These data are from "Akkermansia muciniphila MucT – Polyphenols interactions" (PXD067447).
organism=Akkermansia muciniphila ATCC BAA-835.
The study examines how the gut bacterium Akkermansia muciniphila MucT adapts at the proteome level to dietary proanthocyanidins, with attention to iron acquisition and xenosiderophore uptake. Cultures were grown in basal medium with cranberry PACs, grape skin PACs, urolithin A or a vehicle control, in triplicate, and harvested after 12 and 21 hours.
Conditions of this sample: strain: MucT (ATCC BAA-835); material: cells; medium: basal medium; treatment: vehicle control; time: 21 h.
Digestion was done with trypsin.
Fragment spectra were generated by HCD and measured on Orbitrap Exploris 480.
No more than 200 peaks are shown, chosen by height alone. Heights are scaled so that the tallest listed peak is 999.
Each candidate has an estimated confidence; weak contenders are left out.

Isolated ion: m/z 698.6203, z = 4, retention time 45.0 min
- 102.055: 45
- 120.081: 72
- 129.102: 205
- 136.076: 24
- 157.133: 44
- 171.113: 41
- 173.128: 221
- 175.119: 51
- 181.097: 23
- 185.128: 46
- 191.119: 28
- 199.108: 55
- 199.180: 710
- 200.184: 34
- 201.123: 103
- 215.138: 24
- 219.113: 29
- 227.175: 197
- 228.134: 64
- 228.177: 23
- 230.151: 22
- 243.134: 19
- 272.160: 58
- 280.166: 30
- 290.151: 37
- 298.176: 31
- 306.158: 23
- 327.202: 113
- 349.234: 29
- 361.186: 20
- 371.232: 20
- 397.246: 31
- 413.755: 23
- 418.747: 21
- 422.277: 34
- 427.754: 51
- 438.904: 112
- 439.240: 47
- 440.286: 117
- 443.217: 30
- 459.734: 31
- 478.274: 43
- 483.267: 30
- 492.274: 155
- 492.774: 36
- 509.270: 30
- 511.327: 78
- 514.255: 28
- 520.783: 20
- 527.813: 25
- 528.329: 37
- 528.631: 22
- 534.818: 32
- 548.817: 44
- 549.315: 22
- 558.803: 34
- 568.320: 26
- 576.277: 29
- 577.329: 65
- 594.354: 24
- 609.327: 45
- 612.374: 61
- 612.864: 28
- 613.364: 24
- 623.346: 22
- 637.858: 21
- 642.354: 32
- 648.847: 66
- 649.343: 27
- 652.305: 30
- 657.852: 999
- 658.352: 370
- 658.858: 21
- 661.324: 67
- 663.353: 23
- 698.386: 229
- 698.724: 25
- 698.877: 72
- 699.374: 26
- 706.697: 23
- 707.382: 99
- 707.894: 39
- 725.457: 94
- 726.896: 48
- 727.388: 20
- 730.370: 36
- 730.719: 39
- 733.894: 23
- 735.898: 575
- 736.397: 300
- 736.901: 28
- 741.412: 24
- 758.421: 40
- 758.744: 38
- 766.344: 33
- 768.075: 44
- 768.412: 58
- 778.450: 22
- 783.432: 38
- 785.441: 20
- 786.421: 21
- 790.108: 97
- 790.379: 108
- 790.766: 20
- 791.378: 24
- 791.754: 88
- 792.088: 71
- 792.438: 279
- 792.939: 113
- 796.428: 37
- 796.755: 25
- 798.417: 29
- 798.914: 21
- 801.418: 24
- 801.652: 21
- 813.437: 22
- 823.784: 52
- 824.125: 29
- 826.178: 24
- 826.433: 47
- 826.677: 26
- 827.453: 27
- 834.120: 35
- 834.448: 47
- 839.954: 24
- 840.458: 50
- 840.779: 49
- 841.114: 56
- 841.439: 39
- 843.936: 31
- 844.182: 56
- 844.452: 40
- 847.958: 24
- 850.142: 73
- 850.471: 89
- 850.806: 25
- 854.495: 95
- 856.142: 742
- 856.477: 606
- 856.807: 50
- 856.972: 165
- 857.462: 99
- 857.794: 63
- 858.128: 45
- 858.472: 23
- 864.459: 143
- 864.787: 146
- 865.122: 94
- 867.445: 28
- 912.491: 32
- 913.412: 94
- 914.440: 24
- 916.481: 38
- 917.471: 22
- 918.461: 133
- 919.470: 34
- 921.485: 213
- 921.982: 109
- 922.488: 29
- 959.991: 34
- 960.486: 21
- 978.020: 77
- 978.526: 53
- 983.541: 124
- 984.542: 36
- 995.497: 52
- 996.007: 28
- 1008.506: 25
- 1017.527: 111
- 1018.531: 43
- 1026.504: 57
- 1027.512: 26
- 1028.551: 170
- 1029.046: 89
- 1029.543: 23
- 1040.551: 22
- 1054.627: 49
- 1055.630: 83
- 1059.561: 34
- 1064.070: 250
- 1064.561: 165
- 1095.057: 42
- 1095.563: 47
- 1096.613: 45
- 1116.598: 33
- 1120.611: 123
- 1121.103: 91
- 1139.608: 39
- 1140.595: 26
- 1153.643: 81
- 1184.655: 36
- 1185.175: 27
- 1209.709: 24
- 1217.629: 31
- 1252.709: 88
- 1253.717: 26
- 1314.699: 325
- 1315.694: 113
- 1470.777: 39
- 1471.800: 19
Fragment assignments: 173.128 a2 | 864.787 y23+++ isotope | 864.459 y23+++ | 201.123 b2 | 913.412 y7 | 865.122 y23+++ 2nd isotope | 791.754 y21+++ | 120.081 Imm-F | 792.088 y21+++ isotope | 768.412 y20+++ isotope | 272.160 b3 | 1026.504 y8 | 841.114 y22+++ isotope | 995.497 y17++ | 175.119 y1 | 840.779 y22+++ | 1095.563 y19++ isotope | 102.055 Imm-E | 768.075 y20+++ | 1095.057 y19++ | 730.370 y19+++ | 959.991 y16++ | 1059.561 y18++ | 766.344 y6 | 652.305 y5 | 798.417 y14++ | 996.007 y17++ isotope | 1027.512 y8 isotope | 1008.506 y8-H2O | 136.076 Imm-Y | 706.697 y18+++ | 181.097 y3++ | 733.894 y13++ | 663.353 b12++ | 960.486 y16++ isotope | 798.914 y14++ isotope | 785.441 b8-NH3 | 361.186 y3 | 727.388 b14++
Peptide call: SIAFAIAKAWHEAGAKLIFNYQGER, probability 0.90
Explained intensity: 14% | Bonds covered: 17 of 24 | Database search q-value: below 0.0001 | Protein: Enoyl-[acyl-carrier-protein] reductase [NADH] (Amuc_1642, B2UM18) | Location: 21-45 | Taxon: Akkermansia muciniphila | Observed mass: 2790.452 Da
Likely also present: LIPTKIATLEELGVPTVVKEFAHMR (4+), giving 227.175 b2 | 306.158 y2 | 443.217 y3 | 514.255 y4 | 661.324 y5 | 918.461 y7 | 1017.527 y8 | 1116.598 y9 | 1209.709 b11 | 1314.699 y11